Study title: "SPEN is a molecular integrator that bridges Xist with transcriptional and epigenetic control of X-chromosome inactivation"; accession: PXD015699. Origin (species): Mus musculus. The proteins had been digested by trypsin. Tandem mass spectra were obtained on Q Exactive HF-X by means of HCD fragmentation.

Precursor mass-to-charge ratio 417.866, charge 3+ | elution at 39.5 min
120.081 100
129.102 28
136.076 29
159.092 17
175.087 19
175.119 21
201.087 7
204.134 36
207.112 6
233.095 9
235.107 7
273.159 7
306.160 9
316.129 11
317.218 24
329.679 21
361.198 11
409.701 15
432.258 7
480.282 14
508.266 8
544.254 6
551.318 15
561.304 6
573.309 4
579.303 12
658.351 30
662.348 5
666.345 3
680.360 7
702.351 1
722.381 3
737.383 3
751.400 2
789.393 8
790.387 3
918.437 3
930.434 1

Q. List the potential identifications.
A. FWEMPEKER
Assignment confidence: 0.99

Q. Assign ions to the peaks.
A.
* 120.081 = imm F
* 159.092 = imm W
* 175.119 = y1
* 306.160 = a2
* 316.129 = int(WE)
* 329.679 = y5^2+
* 432.258 = y3
* 544.254 = y8-NH3^2+
* 561.304 = y4
* 658.351 = y5
* 789.393 = y6
* 918.437 = y7
Further peaks fit a co-eluting peptide: MKEIAEAYLGK, charge 3, m/z 418.23; its peaks: y2 204.134, y3 317.218, y4 480.282, y5 551.318, b5 573.309, y6 680.360, b6 702.351, y7 751.400